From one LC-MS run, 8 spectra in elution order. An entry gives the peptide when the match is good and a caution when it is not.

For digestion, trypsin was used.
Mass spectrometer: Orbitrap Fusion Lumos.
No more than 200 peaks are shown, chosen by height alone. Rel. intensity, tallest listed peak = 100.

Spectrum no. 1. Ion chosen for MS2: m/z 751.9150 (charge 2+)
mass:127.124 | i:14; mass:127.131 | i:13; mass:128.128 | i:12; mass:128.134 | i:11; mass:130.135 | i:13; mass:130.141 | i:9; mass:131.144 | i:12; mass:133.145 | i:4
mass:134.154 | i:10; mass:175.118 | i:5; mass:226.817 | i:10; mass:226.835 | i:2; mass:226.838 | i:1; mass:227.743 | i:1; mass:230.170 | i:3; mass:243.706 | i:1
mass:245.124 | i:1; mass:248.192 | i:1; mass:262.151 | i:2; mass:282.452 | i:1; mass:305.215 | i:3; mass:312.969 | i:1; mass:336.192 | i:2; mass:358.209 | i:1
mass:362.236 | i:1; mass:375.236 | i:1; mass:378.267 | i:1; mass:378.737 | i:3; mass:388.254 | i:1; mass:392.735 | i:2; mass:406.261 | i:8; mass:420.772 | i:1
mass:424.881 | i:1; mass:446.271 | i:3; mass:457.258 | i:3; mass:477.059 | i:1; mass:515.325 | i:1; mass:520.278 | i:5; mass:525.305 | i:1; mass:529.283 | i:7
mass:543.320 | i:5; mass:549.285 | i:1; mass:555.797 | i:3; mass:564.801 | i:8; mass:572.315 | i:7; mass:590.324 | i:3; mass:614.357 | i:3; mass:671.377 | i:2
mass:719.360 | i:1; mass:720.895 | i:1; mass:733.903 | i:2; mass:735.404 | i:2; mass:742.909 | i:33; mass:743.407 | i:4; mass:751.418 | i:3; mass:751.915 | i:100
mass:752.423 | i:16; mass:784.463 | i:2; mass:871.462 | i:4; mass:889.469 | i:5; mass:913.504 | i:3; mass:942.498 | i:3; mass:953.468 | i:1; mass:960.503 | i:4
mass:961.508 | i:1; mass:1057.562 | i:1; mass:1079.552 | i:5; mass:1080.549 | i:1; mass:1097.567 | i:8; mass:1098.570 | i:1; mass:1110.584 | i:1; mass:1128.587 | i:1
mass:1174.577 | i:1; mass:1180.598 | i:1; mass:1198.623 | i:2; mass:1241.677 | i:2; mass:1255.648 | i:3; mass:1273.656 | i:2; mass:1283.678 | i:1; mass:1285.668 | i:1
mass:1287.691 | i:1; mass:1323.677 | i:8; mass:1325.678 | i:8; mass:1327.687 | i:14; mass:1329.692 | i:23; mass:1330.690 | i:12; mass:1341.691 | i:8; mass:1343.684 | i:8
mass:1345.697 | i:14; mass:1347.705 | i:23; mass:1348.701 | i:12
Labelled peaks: no ion series assigned
Leading candidate: none found

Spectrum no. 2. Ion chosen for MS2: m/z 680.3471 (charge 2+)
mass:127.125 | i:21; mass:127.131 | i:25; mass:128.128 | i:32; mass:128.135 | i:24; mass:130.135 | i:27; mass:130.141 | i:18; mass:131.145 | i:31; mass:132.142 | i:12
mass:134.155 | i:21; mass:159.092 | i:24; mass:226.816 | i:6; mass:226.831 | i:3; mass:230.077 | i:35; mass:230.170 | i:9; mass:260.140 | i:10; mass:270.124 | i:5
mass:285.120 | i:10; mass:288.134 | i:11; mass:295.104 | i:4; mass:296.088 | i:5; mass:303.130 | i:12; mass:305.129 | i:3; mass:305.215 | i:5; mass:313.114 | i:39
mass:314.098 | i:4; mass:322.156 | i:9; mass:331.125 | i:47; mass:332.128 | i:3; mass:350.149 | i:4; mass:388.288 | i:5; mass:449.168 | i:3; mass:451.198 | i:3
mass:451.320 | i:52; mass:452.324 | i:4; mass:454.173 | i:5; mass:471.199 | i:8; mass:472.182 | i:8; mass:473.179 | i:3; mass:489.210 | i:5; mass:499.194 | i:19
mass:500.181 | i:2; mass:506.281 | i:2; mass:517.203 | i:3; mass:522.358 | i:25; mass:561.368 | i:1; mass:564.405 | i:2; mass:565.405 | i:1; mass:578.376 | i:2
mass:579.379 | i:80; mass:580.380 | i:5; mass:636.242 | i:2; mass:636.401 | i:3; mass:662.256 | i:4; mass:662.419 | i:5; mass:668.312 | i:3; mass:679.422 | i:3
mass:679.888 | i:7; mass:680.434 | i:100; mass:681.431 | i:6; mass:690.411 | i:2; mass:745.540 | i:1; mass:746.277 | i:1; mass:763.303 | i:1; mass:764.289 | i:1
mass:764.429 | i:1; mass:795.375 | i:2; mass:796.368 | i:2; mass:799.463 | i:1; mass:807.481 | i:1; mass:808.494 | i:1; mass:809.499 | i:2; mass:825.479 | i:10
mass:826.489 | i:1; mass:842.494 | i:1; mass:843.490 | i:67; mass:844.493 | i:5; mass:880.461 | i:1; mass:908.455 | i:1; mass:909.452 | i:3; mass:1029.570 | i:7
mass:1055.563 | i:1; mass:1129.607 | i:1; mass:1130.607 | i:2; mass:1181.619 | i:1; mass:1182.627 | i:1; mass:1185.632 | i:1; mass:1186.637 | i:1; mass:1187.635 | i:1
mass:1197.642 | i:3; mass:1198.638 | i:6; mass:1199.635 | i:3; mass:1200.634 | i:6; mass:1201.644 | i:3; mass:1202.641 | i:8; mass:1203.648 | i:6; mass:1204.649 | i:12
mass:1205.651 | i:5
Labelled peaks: 451.320 y1 +K[TMTpro], 522.358 y2 +A, 579.379 y3 +G, 843.490 y5 +YT, 1029.570 y6 +W, 1130.607 y7 +T, 230.077 b2 +DN, 331.125 b3 +T, 517.203 b4 +W, 561.368 y3-H2O, 662.419 y4-H2O, 825.479 y5-H2O, 506.281 y6-H2O^2, 313.114 b3-H2O, 314.098 b3-NH3, 499.194 b4-H2O, 500.181 b4-NH3, 662.256 b5-H2O, 763.303 b6-H2O, 764.289 b6-NH3, 303.130 a3, 489.210 a4, 260.140 TW-CO internal, 270.124 TW-H2O internal, 288.134 TW internal, 322.156 WY-CO internal, 350.149 WY internal, 451.198 TWY internal, 159.092 immonium W, 305.215 cleaved tag, 127.125 reporter, 127.131 reporter, 128.128 reporter, 128.135 reporter, 130.135 reporter, 130.141 reporter, 131.145 reporter, 132.142 reporter, 134.155 reporter, 332.128 b3 13C, 452.324 y1 13C, 580.380 y3 13C, 826.489 y5-H2O 13C, 844.493 y5 13C
Leading candidate: DNTWYTGAK[TMTpro], probability 99%
Modified residues: a TMTpro tag on K9 | Precursor mass error: +0.4 ppm | Share of listed intensity explained: 72%

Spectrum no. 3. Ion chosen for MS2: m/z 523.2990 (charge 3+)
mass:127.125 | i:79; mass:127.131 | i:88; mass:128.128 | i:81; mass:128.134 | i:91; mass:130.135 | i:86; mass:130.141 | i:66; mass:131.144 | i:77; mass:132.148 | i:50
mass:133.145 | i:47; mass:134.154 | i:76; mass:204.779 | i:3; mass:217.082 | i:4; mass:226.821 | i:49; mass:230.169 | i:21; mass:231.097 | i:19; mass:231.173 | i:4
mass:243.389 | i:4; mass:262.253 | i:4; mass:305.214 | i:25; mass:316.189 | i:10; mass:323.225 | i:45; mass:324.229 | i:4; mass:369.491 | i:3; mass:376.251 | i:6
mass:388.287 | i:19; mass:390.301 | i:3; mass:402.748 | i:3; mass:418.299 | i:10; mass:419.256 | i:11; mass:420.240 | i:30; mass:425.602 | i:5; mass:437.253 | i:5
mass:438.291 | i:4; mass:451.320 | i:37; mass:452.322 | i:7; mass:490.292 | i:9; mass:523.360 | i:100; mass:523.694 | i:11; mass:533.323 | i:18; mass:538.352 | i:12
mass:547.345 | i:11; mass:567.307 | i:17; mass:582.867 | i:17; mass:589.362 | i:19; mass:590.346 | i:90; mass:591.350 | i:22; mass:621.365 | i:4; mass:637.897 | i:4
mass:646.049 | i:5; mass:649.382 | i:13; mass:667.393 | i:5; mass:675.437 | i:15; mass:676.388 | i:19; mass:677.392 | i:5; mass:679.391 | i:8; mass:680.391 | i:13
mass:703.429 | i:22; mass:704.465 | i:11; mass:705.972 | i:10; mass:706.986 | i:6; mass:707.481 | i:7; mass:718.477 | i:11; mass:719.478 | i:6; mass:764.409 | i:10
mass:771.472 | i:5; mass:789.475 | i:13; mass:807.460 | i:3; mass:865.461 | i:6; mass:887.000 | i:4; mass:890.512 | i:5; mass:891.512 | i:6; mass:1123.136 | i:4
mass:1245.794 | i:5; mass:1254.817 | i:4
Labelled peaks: 451.320 y1 +K[TMTpro], 538.352 y2 +S, 667.393 y3 +E, 764.409 y4 +D[Dehydrated], 865.461 y5 +T, 420.240 b1 +[TMTpro]-D, 533.323 b2 +L, 590.346 b3 +G, 703.429 b4 +L, 649.382 y3-H2O, 675.437 a4, 305.214 cleaved tag, 127.125 reporter, 127.131 reporter, 128.128 reporter, 128.134 reporter, 130.135 reporter, 130.141 reporter, 131.144 reporter, 132.148 reporter, 133.145 reporter, 134.154 reporter, 452.322 y1 13C, 591.350 b3 13C
Leading candidate: [TMTpro]-DLGLTD[Dehydrated]ESK[TMTpro], probability 75%; alternatively [TMTpro]-DLGLT[Dehydrated]DESK[TMTpro], probability 10%

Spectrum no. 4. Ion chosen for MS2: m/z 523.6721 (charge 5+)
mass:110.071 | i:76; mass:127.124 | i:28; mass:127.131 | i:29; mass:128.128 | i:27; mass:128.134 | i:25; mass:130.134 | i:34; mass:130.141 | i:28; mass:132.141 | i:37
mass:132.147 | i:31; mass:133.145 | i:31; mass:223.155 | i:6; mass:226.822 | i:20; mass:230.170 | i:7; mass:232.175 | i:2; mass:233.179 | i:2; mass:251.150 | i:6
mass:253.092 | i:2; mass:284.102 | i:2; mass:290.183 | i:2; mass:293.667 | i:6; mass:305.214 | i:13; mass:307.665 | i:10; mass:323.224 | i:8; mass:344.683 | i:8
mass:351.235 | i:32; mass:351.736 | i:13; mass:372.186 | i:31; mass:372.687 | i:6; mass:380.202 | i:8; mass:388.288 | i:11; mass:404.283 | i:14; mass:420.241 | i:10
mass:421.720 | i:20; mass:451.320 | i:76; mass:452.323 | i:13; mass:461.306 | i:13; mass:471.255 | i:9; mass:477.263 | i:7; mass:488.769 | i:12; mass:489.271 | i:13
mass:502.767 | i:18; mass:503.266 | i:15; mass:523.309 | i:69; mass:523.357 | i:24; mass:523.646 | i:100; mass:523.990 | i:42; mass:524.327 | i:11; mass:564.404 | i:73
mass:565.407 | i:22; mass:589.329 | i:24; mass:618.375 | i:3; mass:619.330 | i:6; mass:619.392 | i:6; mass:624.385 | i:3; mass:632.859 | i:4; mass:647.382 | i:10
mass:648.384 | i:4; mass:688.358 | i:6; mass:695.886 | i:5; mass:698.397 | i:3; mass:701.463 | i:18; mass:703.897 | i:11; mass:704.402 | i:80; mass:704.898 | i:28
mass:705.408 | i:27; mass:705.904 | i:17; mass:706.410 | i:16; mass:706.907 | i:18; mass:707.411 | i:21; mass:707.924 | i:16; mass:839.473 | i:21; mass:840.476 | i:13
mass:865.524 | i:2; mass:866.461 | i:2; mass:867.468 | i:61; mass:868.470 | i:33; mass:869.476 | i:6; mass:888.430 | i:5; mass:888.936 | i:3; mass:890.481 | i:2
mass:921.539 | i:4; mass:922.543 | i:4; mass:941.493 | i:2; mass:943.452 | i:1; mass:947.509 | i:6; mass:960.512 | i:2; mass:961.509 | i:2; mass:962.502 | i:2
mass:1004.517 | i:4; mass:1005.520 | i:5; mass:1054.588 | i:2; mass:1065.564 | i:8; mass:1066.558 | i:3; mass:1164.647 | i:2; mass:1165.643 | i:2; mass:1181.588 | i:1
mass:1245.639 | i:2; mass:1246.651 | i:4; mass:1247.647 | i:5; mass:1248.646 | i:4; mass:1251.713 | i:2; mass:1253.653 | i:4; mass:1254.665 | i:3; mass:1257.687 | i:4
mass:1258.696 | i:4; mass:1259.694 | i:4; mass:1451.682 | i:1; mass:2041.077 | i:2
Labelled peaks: 589.329 y5, 839.473 y7 +HI, 1065.564 y9 +PE, 420.241 b1 +[TMTpro]-N[Deamidated], 477.263 b2 +G, 307.665 b3^2 +H, 372.186 b4^2 +E, 421.720 b5^2 +V, 941.493 b6 +V, 471.255 b6^2, 1054.588 b7 +L, 888.430 b13^2, 110.071 immonium H, 305.214 cleaved tag, 127.124 reporter, 127.131 reporter, 128.128 reporter, 128.134 reporter, 130.134 reporter, 130.141 reporter, 132.141 reporter, 132.147 reporter, 133.145 reporter, 372.687 b4^2 13C, 840.476 y7 13C, 888.936 b13^2 13C
Leading candidate: [TMTpro]-N[Deamidated]GHEVVLWGHDPEHIATLER, probability 98%
Modified residues: a TMTpro tag on the N-terminus and deamidation on N1 | Precursor mass error: -0.7 ppm | Share of listed intensity explained: 32%

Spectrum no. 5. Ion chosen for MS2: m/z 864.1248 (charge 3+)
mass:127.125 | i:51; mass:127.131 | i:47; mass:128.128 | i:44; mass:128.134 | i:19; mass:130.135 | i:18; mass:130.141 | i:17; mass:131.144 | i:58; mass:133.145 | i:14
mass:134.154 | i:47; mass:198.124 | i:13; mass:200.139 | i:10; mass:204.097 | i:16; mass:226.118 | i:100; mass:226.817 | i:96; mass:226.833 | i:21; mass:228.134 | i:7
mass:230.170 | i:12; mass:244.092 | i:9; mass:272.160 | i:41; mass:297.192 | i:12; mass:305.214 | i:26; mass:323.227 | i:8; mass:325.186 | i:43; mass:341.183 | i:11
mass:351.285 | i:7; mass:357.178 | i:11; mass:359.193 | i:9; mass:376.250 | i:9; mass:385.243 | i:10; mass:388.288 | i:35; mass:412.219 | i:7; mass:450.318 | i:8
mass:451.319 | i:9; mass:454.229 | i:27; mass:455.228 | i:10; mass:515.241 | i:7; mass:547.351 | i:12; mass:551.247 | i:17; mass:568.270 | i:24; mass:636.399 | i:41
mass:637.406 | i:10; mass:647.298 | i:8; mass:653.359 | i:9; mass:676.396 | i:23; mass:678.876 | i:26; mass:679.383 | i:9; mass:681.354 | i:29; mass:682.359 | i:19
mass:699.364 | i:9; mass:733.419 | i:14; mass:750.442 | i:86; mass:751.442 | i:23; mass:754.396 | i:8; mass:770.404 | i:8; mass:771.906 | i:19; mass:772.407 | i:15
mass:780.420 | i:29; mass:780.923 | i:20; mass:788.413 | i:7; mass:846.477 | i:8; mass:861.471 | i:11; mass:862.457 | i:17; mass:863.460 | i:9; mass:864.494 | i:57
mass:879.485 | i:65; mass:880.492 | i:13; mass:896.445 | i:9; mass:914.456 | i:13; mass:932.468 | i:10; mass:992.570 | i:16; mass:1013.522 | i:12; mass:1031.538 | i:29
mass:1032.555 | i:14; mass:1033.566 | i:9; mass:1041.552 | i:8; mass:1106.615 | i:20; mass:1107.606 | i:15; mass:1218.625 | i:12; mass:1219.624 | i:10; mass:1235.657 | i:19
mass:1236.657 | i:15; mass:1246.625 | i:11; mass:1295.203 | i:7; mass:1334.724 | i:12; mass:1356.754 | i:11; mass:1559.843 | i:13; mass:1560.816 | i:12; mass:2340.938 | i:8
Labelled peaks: 204.097 y2 +GQ, 636.399 y3 +K[TMTpro], 750.442 y4 +N, 879.485 y5 +E, 992.570 y6 +L, 1106.615 y7 +N, 1235.657 y8 +E, 1334.724 y9 +V, 1559.843 y11 +PQ, 780.420 y11^2, 272.160 b3 +TGL, 385.243 b4 +L, 788.413 b9, 932.468 b11 +SG, 1031.538 b12 +V, 733.419 y4-NH3, 861.471 y5-H2O, 862.457 y5-NH3, 1218.625 y8-NH3, 771.906 y11-NH3^2, 699.364 b8-H2O, 770.404 b9-H2O, 914.456 b11-H2O, 1013.522 b12-H2O, 198.124 PQ-CO internal, 200.139 QV-CO internal, 226.118 PQ internal, 228.134 QV internal, 244.092 EN internal, 325.186 VPQ internal, 341.183 SGVP internal, 357.178 QVE internal, 454.229 PQVE internal, 547.351 NK[TMTpro] internal, 568.270 PQVEN internal, 676.396 ENK[TMTpro] internal, 681.354 PQVENL internal, 305.214 cleaved tag, 127.125 reporter, 127.131 reporter, 128.128 reporter, 128.134 reporter, 130.135 reporter, 130.141 reporter, 131.144 reporter, 133.145 reporter, 134.154 reporter, 455.228 PQVE internal 13C, 637.406 y3 13C, 682.359 PQVENL internal 13C, 751.442 y4 13C, 772.407 y11-NH3^2 13C, 780.923 y11^2 13C, 863.460 y5-NH3 13C, 880.492 y5 13C, 1219.624 y8-NH3 13C, 1236.657 y8 13C
Leading candidate: TGLLSSSAASGVPQVENLENK[TMTpro]GQ, probability 99%
Modified residues: a TMTpro tag on K21 | Precursor mass error: -1.7 ppm | Share of listed intensity explained: 73%

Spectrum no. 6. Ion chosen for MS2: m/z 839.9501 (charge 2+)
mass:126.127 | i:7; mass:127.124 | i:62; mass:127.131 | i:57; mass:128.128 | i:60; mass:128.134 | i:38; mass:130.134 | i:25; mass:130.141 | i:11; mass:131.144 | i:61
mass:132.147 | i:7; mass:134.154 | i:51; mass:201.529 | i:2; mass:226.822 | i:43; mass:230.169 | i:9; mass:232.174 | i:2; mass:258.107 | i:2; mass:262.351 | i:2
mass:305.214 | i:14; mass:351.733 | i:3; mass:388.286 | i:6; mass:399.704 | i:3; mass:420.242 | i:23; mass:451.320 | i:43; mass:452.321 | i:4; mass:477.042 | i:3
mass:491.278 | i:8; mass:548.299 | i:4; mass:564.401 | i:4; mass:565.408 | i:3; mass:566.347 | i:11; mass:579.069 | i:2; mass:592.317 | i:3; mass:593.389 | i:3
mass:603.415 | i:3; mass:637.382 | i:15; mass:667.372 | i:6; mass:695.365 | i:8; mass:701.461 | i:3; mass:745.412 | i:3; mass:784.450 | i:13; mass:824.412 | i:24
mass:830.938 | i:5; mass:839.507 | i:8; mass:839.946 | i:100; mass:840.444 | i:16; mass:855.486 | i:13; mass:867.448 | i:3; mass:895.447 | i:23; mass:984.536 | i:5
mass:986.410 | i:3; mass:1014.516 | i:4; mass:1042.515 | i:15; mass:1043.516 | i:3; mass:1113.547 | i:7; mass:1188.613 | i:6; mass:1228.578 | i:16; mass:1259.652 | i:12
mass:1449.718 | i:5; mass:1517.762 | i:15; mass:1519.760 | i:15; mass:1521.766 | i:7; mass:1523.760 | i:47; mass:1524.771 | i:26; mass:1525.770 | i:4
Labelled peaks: 451.320 y1 +K[TMTpro], 566.347 y2 +D, 637.382 y3 +A, 784.450 y4 +F, 855.486 y5 +A, 984.536 y6 +Q[Deamidated], 1188.613 y8 +GF, 1259.652 y9 +A, 420.242 b1 +[TMTpro]-D, 491.278 b2 +A, 548.299 b3 +G, 695.365 b4 +F, 824.412 b5 +Q[Deamidated], 895.447 b6 +A, 1042.515 b7 +F, 1113.547 b8 +A, 1228.578 b9 +D, 667.372 a4, 867.448 a6, 1014.516 a7, 830.938 parent-H2O^2, 839.946 parent^2, 305.214 cleaved tag, 126.127 reporter, 127.124 reporter, 127.131 reporter, 128.128 reporter, 128.134 reporter, 130.134 reporter, 130.141 reporter, 131.144 reporter, 132.147 reporter, 134.154 reporter, 452.321 y1 13C, 840.444 parent^2 13C, 1043.516 b7 13C
Leading candidate: [TMTpro]-DAGFQ[Deamidated]AFADK[TMTpro], probability 99%
Modified residues: a TMTpro tag on the N-terminus, deamidation on Q5 and a TMTpro tag on K10 | Precursor mass error: -0.2 ppm | Share of listed intensity explained: 77%

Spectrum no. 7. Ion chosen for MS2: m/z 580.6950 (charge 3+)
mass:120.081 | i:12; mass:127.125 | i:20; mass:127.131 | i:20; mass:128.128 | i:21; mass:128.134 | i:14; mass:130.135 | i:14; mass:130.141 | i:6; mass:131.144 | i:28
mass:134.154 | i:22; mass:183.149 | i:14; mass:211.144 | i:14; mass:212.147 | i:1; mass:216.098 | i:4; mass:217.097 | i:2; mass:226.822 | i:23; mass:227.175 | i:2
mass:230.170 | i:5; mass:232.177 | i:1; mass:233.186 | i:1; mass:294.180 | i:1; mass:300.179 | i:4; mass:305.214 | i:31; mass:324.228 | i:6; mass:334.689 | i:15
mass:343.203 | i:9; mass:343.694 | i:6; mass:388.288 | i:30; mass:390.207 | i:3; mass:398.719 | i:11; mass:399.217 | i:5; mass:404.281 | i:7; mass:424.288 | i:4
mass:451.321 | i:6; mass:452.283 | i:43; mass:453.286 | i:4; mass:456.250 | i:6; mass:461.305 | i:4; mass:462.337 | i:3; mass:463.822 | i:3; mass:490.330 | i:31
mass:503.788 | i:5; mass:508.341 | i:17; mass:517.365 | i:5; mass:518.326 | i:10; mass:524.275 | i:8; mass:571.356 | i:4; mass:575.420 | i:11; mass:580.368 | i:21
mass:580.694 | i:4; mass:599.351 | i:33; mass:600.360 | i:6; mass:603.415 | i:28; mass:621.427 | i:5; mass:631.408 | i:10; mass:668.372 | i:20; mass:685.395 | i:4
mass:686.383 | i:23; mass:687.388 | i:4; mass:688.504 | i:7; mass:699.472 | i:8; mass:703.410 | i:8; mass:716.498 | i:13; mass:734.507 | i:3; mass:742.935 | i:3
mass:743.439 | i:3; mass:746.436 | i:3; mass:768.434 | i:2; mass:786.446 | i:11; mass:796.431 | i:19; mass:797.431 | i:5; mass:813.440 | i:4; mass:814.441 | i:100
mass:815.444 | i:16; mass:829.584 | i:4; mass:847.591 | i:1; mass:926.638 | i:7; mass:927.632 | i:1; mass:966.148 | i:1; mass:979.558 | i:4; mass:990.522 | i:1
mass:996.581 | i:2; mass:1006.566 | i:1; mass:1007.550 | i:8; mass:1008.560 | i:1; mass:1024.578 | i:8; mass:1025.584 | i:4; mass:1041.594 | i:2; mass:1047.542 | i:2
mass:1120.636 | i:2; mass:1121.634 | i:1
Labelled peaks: no ion series assigned
Leading candidate: no reliable match

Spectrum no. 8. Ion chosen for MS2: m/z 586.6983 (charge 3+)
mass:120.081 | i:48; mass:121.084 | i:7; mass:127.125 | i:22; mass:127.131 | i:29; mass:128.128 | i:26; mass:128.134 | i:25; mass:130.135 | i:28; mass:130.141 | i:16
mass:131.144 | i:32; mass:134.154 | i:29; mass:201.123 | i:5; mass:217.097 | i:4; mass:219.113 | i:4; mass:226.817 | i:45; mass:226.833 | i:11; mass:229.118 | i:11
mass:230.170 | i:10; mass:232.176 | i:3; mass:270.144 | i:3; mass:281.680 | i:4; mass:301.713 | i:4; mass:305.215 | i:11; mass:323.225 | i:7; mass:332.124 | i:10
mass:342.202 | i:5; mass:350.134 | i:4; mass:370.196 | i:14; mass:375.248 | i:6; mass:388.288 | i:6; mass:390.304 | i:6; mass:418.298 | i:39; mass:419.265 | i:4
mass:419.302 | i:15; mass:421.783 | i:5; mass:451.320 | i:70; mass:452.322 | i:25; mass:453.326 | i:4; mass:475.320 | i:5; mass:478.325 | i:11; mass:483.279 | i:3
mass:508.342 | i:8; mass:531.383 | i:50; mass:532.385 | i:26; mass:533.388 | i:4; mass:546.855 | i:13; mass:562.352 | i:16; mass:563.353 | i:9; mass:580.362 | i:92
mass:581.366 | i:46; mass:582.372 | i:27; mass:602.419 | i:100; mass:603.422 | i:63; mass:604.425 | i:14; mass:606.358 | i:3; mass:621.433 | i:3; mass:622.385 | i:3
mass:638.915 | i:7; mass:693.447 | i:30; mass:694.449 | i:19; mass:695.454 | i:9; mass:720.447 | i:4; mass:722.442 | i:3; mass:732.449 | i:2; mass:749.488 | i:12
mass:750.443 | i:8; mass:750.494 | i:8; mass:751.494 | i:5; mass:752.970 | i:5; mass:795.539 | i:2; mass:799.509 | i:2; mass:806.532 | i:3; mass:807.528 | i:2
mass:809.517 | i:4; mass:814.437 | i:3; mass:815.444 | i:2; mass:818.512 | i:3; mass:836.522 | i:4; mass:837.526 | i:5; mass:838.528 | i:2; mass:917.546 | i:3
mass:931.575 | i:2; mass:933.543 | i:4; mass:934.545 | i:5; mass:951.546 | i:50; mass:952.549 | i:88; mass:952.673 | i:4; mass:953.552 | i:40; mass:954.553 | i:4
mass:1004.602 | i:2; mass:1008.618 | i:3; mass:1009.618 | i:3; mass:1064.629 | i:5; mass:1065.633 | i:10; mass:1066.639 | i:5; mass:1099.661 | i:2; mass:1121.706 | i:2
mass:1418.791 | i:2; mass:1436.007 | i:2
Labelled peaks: 451.320 y1 +K[TMTpro], 580.362 y2 +E, 693.447 y3 +L, 806.532 y4 +L, 418.298 b1 +[TMTpro]-L, 531.383 b2 +I, 602.419 b3 +A, 749.488 b4 +F, 836.522 b5 +S, 951.546 b6 +D, 1064.629 b7 +L, 562.352 y2-H2O, 281.680 y2-H2O^2, 818.512 b5-H2O, 933.543 b6-H2O, 390.304 a1, 201.123 DL-CO internal, 219.113 AF internal, 229.118 DL internal, 332.124 FSD-H2O internal, 342.202 DLL internal, 350.134 FSD internal, 120.081 immonium F, 305.215 cleaved tag, 127.125 reporter, 127.131 reporter, 128.128 reporter, 128.134 reporter, 130.135 reporter, 130.141 reporter, 131.144 reporter, 134.154 reporter, 121.084 immonium F 13C, 419.302 b1 13C, 452.322 y1 13C, 453.326 y1 13C2, 532.385 b2 13C, 533.388 b2 13C2, 563.353 y2-H2O 13C, 581.366 y2 13C, 582.372 y2 13C2, 603.422 b3 13C, 604.425 b3 13C2, 694.449 y3 13C, 695.454 y3 13C2, 750.494 b4 13C, 751.494 b4 13C2, 837.526 b5 13C, 838.528 b5 13C2, 934.545 b6-H2O 13C, 952.549 b6 13C, 953.552 b6 13C2, 954.553 b6 13C3, 1065.633 b7 13C, 1066.639 b7 13C2
Leading candidate: [TMTpro]-LIAFSDLLEK[TMTpro] isolated at M+1, probability 99%
Modified residues: a TMTpro tag on the N-terminus and a TMTpro tag on K10 | Share of listed intensity explained: 84%